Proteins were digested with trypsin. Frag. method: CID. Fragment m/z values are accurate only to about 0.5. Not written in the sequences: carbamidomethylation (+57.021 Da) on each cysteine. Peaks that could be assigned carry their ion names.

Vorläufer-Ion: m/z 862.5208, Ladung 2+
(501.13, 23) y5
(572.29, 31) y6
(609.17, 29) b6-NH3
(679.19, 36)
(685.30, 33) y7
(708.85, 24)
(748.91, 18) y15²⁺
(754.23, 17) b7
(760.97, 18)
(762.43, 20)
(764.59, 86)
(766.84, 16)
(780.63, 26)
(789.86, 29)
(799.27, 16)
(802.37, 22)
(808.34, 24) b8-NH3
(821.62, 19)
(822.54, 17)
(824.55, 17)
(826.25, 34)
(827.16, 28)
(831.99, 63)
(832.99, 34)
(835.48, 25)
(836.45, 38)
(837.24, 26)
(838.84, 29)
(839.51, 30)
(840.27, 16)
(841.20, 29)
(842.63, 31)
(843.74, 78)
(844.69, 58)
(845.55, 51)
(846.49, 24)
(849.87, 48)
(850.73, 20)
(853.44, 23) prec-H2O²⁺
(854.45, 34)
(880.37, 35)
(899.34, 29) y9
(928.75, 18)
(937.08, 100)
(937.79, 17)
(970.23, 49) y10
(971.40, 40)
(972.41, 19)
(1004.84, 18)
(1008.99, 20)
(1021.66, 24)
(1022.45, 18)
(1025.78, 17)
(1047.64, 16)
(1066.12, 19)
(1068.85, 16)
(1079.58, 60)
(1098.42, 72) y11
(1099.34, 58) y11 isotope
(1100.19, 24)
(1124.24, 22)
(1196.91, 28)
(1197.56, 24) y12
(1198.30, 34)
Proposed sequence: LNEGIVQATLLALAGLK
Conf.: 50%
Close rivals: LNEGLVQATLLALAGLK [50%]
Mass alone cannot separate the I and L versions.
Neutral mass: 1723.027 Da